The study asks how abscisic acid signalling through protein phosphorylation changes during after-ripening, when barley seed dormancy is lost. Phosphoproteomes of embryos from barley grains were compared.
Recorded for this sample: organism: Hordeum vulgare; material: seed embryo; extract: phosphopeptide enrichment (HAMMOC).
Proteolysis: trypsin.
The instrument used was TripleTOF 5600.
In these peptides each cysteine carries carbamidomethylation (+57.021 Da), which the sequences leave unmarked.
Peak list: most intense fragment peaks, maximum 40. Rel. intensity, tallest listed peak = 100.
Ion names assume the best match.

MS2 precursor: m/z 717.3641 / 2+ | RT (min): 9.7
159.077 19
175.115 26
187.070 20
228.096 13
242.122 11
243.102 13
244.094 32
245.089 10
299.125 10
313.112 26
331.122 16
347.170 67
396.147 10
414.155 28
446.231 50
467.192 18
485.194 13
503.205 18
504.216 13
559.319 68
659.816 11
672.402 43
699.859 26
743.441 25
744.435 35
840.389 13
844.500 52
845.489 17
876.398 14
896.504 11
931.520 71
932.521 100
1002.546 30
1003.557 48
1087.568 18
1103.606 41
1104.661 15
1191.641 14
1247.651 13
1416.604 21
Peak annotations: 347.170 -> y3 +GDR | 446.231 -> y4 +V | 559.319 -> y5 +L | 672.402 -> y6 +I | 743.441 -> y7 +A | 844.500 -> y8 +T | 931.520 -> y9 +S | 1002.546 -> y10 +A | 1103.606 -> y11 +T | 1247.651 -> y13 +GS | 187.070 -> b2 +DA | 244.094 -> b3 +G | 331.122 -> b4 +S | 503.205 -> b6 +TA | 1087.568 -> b12 | 313.112 -> b4-H2O | 414.155 -> b5-H2O | 485.194 -> b6-H2O | 159.077 -> a2
Suggested sequence: DAGSTASTAILVGDR (prob. 50%); alternatively DAGSTASTAIIVGDR (prob. 50%)
These differ only by I and L, which have the same mass.